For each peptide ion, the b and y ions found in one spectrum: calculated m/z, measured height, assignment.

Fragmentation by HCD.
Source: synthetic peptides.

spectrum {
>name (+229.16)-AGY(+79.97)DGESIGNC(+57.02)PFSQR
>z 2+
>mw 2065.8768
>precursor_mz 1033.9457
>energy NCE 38
            MZ  Abundance [%]            Ion
--------------------------------------------
       175.119             71             y1
       301.207             52             b1
       303.178             10             y2
       358.229             26             b2
       390.210             19             y3
       601.258             17             b3
       634.331             51             y5
       716.285            100             b4
       773.307             12             b5
       794.361             32             y6
       902.349             36             b6
       908.404             15             y7
       965.426             54             y8
       989.381             13             b7
      1078.510             15             y9
      1159.487              9             b9
      1165.542             35            y10
      1273.530             10            b10
      1294.584              7            y11
      1351.606             70            y12
}

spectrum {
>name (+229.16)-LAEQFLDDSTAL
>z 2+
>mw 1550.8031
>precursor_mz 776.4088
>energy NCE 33
            MZ  Abundance [%]            Ion
--------------------------------------------
       132.102              5             y1
       203.139             10             y2
       304.187              2             y3
       343.254              5             b1
       414.291              8             b2
       543.334             17             b3
       671.393             77             b4
       818.461            100             b5
       931.545             33             b6
      1046.572             18             b7
      1161.599             19             b8
      1248.631              7             b9
      1349.679              3            b10
}

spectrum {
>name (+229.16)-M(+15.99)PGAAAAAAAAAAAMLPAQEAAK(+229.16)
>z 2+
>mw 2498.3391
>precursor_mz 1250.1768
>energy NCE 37
            MZ  Abundance [%]            Ion
--------------------------------------------
       376.276             46             y1
       377.206             34             b1
       447.313             22             y2
       518.350             25             y3
       602.317              5             b4
       647.393             15             y4
       673.354              8             b5
       744.391              8             b6
       775.451             11             y5
       815.428             10             b7
       846.488              6             y6
       886.465              8             b8
       943.541            100             y7
       957.503              7             b9
      1028.540              9            b10
      1056.625             18             y8
      1099.577              6            b11
      1170.614              4            b12
      1187.666              7             y9
      1241.651              6            b13
      1258.703             13            y10
      1312.688              6            b14
      1329.740             11            y11
      1400.777              9            y12
      1542.851              4            y14
      1684.925              4            y16
}

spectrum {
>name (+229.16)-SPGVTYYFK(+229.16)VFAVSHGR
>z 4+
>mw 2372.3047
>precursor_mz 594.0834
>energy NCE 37
            MZ  Abundance [%]            Ion
--------------------------------------------
       175.119             33             y1
       228.619              3         y4(2+)
       232.140              9             y2
       278.154              6         y5(2+)
       317.202             33             b1
       369.199              9             y3
       387.206              6         y7(2+)
       456.231             39             y4
       471.276             79             b3
       555.300             39             y5
       570.345            100             b4
       615.369             55         y9(2+)
       626.337             76             y6
       671.393             88             b5
       688.904             94        y10(2+)
       751.426             39         b9(2+)
       770.435             79        y11(2+)
       773.405             58             y7
       800.961             15        b10(2+)
       834.456             45             b6
       851.967             30        y12(2+)
       872.474             21             y8
       874.495              9        b11(2+)
       902.491              9        y13(2+)
       910.013              6        b12(2+)
       997.519              9             b7
}

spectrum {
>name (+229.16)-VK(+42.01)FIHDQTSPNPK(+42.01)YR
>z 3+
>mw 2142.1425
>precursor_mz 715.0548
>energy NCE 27
            MZ  Abundance [%]            Ion
--------------------------------------------
       175.119             22             y1
       303.174              5         y4(2+)
       329.239             54             b1
       338.182              8             y2
       408.722             12         y6(2+)
       448.781             57         b5(2+)
       452.238              6         y7(2+)
       499.344             11             b2
       506.295            100         b6(2+)
       570.324             75         b7(2+)
       605.341             25             y4
       620.848             31         b8(2+)
       646.413             31             b3
       664.364             33         b9(2+)
       692.834             28        y11(2+)
       719.383              9             y5
       759.497             68             b4
       769.912             19        b11(2+)
       816.436             93             y6
       818.438             17        b12(2+)
       896.556              7             b5
       903.468             48             y7
      1004.516             36             y8
      1011.582              8             b6
      1132.575             20             y9
      1247.601             25            y10
}

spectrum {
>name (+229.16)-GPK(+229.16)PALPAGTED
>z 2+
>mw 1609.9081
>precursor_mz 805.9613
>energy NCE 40
            MZ  Abundance [%]            Ion
--------------------------------------------
       134.045              4             y1
       263.087              6             y2
       287.192             15             b1
       364.135              2             y3
       384.244              2             b2
       421.157              1             y4
       492.194              2             y5
       511.842            100         b6(2+)
       560.368              7         b7(2+)
       589.246             20             y6
       595.887             21         b8(2+)
       624.397             16         b9(2+)
       674.921              4        b10(2+)
       702.330              1             y7
       739.443              4        b11(2+)
       741.502             27             b3
       838.555              9             b4
       870.420              2             y9
       909.592             33             b5
      1022.676             20             b6
      1190.766              1             b8
}